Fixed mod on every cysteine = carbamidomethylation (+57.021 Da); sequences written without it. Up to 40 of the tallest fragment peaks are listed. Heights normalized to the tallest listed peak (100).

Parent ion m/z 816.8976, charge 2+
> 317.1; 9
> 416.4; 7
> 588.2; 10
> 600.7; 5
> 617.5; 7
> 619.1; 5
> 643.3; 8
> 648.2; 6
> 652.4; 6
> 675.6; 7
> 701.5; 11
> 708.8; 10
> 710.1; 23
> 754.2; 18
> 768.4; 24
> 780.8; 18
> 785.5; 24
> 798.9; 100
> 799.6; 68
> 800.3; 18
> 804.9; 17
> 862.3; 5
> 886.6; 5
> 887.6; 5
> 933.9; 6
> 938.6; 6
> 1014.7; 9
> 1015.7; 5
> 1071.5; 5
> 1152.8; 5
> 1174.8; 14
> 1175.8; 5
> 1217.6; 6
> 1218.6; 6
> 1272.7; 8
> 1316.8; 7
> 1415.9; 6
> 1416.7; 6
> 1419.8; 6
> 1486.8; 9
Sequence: TIDECQDQNLVVAK (99%)
Modified residues: only the fixed ones
Monoisotopic mass: 1631.7825 Da
Bonds covered: 11 of 13
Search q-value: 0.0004
Stretches of unproven order: T1-I2, N9-L10
Peak annotations:
> 317.1; 9 (y3)
> 416.4; 7 (y4)
> 588.2; 10 (y10++)
> 600.7; 5 (n/a)
> 617.5; 7 (n/a)
> 619.1; 5 (b5)
> 643.3; 8 (y6)
> 648.2; 6 (n/a)
> 652.4; 6 (y11++)
> 675.6; 7 (n/a)
> 701.5; 11 (n/a)
> 708.8; 10 (n/a)
> 710.1; 23 (y12++)
> 754.2; 18 (n/a)
> 768.4; 24 (n/a)
> 780.8; 18 (n/a)
> 785.5; 24 (n/a)
> 798.9; 100 (n/a)
> 799.6; 68 (n/a)
> 800.3; 18 (n/a)
> 804.9; 17 (n/a)
> 862.3; 5 (b7)
> 886.6; 5 (y8)
> 887.6; 5 (n/a)
> 933.9; 6 (n/a)
> 938.6; 6 (n/a)
> 1014.7; 9 (y9)
> 1015.7; 5 (y9 M+1)
> 1071.5; 5 (n/a)
> 1152.8; 5 (n/a)
> 1174.8; 14 (y10)
> 1175.8; 5 (y10 M+1)
> 1217.6; 6 (b10)
> 1218.6; 6 (b10 M+1)
> 1272.7; 8 (n/a)
> 1316.8; 7 (b11)
> 1415.9; 6 (b12)
> 1416.7; 6 (b12 M+1)
> 1419.8; 6 (n/a)
> 1486.8; 9 (b13)

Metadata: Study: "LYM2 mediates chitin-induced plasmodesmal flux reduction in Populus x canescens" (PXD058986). Organism(s): Populus tremula x Populus alba. Experimental condition: strain: INRA 717-1B4; material: leaf; extract: chitin bead affinity pull-down, SDS-PAGE gel slice in-gel tryptic digest. The peptides result from digestion with trypsin. Data acquired on LTQ Orbitrap Velos. Expect fragment mass errors of up to 0.5 m/z.